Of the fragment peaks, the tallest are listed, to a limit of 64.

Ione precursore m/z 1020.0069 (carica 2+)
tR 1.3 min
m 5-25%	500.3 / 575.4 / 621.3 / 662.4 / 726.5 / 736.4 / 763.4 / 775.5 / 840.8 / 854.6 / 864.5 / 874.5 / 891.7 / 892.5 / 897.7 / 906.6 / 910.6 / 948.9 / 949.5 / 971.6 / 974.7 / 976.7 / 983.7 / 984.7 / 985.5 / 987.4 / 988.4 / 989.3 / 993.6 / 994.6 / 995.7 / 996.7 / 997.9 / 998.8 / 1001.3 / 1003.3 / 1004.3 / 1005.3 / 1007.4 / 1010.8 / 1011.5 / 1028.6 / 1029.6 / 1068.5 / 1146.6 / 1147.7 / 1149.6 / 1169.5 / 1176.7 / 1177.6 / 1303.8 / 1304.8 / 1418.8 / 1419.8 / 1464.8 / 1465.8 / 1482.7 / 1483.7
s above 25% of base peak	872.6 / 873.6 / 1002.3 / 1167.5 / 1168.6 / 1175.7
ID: AADFTDDKFGVPTVSDIIK, very likely
PTMs: none
Share of listed intensity explained: 55%
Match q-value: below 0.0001
Measured neutral mass: 2037.999 Da
Residues whose order the peaks leave open: A2-D3, F4-D6, T13-V14, S15-K19
Peaks accounted for:
* 872.6 = y8
* 1167.5 = b11
* 873.6 = y8 isotope
* 1168.6 = b11 isotope
* 1175.7 = y11
* 891.7 = y16^2
* 1176.7 = y11 isotope
* 1028.6 = y10
* 1303.8 = y12
* 971.6 = y9
* 1418.8 = y13
* 1029.6 = y10 isotope
* 1304.8 = y12 isotope
* 736.4 = b7
* 575.4 = y5
* 984.7 = y18^2
* 1419.8 = y13 isotope
* 864.5 = b8
* 1149.6 = b11-H2O
* 1464.8 = b14
* 775.5 = y7
* 854.6 = y8-H2O
* 1068.5 = b10
* 621.3 = b6
* 1465.8 = b14 isotope

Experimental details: Digestion: trypsin. Instrument used: LTQ Orbitrap Velos. Expect fragment mass errors of up to 0.5 m/z.